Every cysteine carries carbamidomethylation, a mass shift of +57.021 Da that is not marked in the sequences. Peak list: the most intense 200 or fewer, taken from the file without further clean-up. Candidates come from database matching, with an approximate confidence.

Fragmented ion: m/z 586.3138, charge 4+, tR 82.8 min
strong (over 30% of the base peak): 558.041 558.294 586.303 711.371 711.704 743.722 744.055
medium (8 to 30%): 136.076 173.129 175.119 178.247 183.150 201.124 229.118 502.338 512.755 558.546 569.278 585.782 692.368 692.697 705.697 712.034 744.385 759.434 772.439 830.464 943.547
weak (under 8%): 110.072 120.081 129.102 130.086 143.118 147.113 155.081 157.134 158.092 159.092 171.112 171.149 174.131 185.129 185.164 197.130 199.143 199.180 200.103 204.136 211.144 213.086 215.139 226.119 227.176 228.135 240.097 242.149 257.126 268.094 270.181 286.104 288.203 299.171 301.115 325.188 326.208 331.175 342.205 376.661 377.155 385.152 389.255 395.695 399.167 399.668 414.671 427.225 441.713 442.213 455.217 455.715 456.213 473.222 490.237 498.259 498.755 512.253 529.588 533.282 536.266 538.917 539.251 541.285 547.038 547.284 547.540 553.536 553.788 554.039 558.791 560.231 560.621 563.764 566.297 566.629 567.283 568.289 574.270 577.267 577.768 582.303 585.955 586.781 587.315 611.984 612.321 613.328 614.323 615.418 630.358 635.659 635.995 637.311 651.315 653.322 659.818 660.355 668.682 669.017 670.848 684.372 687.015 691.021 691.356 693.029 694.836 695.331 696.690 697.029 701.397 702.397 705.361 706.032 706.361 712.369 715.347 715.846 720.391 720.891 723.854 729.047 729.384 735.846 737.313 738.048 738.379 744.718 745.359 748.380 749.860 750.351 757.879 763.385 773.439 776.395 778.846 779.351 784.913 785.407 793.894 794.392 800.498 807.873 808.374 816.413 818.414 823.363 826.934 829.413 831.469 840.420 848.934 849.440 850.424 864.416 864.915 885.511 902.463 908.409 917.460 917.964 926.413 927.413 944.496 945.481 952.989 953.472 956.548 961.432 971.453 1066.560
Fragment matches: nothing assigned
Assignment: no reliable match
Precursor neutral mass: 2341.226 Da

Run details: The sample analysed here came from Moorella thermoacetica ATCC 39073. Sample details: strain: ATCC 39073. The digest was prepared with trypsin. Data were collected with HCD fragmentation on Orbitrap Fusion Lumos.